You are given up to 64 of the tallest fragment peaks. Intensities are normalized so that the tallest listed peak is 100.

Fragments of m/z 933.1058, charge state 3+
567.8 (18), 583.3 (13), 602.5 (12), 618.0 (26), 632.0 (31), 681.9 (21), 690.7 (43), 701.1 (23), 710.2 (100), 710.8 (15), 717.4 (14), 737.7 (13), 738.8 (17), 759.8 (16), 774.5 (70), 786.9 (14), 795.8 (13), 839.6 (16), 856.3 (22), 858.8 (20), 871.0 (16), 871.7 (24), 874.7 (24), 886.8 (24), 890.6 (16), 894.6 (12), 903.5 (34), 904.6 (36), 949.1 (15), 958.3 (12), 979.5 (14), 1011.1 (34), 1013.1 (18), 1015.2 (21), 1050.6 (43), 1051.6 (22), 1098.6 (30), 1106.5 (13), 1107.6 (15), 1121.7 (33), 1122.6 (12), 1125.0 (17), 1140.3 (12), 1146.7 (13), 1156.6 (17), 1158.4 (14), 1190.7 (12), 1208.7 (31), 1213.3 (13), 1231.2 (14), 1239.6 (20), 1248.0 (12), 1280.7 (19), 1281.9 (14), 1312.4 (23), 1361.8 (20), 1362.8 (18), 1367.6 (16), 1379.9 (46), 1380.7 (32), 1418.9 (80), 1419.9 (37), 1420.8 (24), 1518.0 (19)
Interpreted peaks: y5 602.5 | y6 +D 717.4 | y7 +G 774.5 | y8 +E 903.5 | y9 +F 1050.6 | y10 +A 1121.7 | y11 +S 1208.7 | y13 +PI 1418.9 | y13++ 710.2 | y14++ +V 759.8 | b11 1280.7 | b12 +V 1379.9 | b12++ 690.7 | b13++ +P 738.8 | b14++ +I 795.8 | b16++ +SA 874.7 | b20++ 1098.6 | b23++ +NIA 1248.0 | b24++ +E 1312.4 | y11-H2O 1190.7 | y13-H2O++ 701.1 | b12-H2O 1361.8 | b21-H2O++ 1146.7 | y9 13C 1051.6 | y10 13C 1122.6 | b11 13C 1281.9 | b12-H2O 13C 1362.8 | b12 13C 1380.7 | y13 13C 1419.9
Candidate sequences: {"[Gln->pyro-Glu]-QVRFNSDDATYVPISAFEGDNIAER": 0.99}
Error: -1.3 ppm | Explained intensity: 57% | Bonds covered: 12 of 24 | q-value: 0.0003 | Precursor neutral mass: 2796.296 Da | Stretches of unproven order: Q1-Y11, N21-A23

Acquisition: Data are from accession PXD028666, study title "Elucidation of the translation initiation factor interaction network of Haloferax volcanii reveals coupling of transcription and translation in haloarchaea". Species: Haloferax volcanii. Experimental condition: material: cytoplasmic extract, nickel affinity eluate; extract: His6-tag co-affinity isolation, tryptic digest. The digestion used trypsin. Setup: LTQ Orbitrap Velos, CID. Fragments were measured at unit resolution, so match them within 0.5 m/z.